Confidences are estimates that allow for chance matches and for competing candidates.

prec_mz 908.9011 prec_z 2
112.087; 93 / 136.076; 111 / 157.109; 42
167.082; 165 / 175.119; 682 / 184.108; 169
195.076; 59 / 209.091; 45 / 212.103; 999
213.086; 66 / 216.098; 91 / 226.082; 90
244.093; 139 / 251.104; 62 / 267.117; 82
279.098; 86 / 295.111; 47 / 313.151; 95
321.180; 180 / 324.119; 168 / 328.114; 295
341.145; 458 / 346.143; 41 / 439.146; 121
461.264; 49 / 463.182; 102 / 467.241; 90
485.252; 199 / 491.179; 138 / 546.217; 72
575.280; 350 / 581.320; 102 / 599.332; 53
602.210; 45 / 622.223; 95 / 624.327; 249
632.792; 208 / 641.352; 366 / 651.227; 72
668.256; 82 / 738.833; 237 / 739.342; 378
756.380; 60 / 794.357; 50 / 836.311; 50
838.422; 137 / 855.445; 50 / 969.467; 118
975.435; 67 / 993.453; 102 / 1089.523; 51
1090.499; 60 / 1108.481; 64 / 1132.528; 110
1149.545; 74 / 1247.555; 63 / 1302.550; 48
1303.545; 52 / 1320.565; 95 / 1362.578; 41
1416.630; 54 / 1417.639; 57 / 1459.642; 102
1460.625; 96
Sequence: PNEPDDYMVDYFRR
Est. probability: 99%
PTMs: none
Molecular formula: C80H113N21O26S
Precursor mass error: -0.5 ppm
Intensity explained: 73%
Neutral mass: 1815.788 Da
Labelled peaks: {"immonium R-NH3": 112.09, "immonium Y": 136.08, "y1-H2O+": 157.11, "y1+": 175.12, "a2+": 184.11, "b2-NH3+": 195.08, "b2+": 212.10, "internal PD": 213.09, "internal NE-CO": 216.10, "internal NE-H2O": 226.08, "internal NE": 244.09, "internal DY-CO": 251.10, "internal YM-CO": 267.12, "internal DY": 279.10, "internal YM": 295.11, "a3+": 313.15, "b3-NH3+": 324.12, "internal PDD": 328.11, "b3+": 341.15, "internal MVD": 346.14, "y3-NH3+": 461.26, "internal YFR": 467.24, "internal PDDY": 491.18, "y8++": 575.28, "y4-NH3+": 624.33, "y9++": 632.79, "y4+": 641.35, "b6-NH3+": 651.23, "b6+": 668.26, "y11++": 738.83, "y5+": 756.38, "y6-NH3+": 838.42, "y6+": 855.45, "y7-NH3+": 969.47, "y8-NH3+": 1132.53, "y8+": 1149.55, "y9-NH3+": 1247.56, "y10-NH3+": 1362.58, "y11-NH3+": 1459.64}

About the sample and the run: Ions fragmented via HCD. The sample consists of synthetic peptides.